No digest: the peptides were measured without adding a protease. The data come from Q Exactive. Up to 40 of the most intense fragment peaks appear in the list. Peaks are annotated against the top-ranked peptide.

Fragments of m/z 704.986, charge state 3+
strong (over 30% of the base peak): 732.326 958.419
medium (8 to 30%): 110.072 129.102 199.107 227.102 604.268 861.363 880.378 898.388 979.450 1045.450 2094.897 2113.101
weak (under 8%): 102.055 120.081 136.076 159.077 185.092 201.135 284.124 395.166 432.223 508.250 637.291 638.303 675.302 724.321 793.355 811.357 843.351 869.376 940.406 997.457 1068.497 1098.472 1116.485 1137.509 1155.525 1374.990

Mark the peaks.
432.223: y4; 604.268: y6 +GD; 675.302: y7 +A; 732.326: y8 +G; 861.363: y9 +E; 958.419: y10 +P; 1045.450: y11 +S; 1116.485: y12 +A; 395.166: b4; 508.250: b5 +L; 637.291: b6 +E; 724.321: b7 +S; 811.357: b8 +S; 898.388: b9 +S; 997.457: b10 +V; 1068.497: b11 +A; 1155.525: b12 +S; 843.351: y9-18; 940.406: y10-18; 1098.472: y12-18; 880.378: b9-18; 979.450: b10-18; 1137.509: b12-18; 159.077: a2; 185.092: internal SP; 199.107: internal PE-28; 227.102: internal PE; 284.124: internal PEG; 102.055: imm. E; 110.072: imm. H

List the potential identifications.
ADAHLESSSVASPEGAGDRGEA
Certainty: confident

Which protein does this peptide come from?
Torsin-1A-interacting protein 2 (Tor1aip2, Q8BYU6), residues 139 to 160.